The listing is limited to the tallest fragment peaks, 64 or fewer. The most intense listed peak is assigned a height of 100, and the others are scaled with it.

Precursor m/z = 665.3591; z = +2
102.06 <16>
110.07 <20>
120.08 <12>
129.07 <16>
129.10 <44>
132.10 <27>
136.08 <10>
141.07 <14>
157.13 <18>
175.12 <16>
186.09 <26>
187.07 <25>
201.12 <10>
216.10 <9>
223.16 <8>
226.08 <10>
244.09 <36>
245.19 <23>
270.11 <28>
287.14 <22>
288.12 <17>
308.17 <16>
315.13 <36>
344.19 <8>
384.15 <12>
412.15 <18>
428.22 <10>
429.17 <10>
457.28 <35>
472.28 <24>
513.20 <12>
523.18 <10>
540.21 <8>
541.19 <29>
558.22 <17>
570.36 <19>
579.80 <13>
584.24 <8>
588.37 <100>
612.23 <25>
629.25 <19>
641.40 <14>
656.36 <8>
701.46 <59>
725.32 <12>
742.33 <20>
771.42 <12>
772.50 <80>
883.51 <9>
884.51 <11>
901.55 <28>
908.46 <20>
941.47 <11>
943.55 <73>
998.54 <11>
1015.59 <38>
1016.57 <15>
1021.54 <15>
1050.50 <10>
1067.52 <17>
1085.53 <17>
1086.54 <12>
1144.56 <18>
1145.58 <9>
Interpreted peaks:
588.37: y6
772.50: y8
701.46: y7
1015.59: y10
244.09: int. EN
315.13: b4
541.19: b6-17
901.55: y9
132.10: y1
186.09: b3
612.23: b7-17
187.07: int. GE
245.19: y2
287.14: a4
742.33: b8
570.36: y6-18
629.25: b7
412.15: b5-17
1085.53: b12
1067.52: b12-18
558.22: b6
129.07: b2
102.06: imm. E
725.32: b8-17
941.47: b10
884.51: y9-17
428.22: int. NEAI
201.12: int. SL
226.08: int. EN-18
429.17: b5
216.10: int. AGS
540.21: b6-18
344.19: int. KAGS
656.36: prec-18^2
Peptide matches:
1. AGGENEAIKAGSLL (prob. 0.99)
Modified residues: none | Molecular formula: C56H96N16O21 | Monoisotopic mass: 1328.6936 Da | Matched intensity: 61% | Bond coverage: 10 of 13 | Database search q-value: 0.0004 | Order taken from the database: A1-G2, K9-A10, G11-S12

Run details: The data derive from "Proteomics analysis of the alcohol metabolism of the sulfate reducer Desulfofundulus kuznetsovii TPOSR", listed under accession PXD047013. Taxon: Desulfofundulus sp. TPOSR. The sample: strain: TPOSR (DSM 110707); genome: GCF_011393055.1; material: cells; treatment: methanol (20 mM) as electron donor; time: mid-exponential phase. Digestion: trypsin. Run on Orbitrap Exploris 480, fragmented with HCD.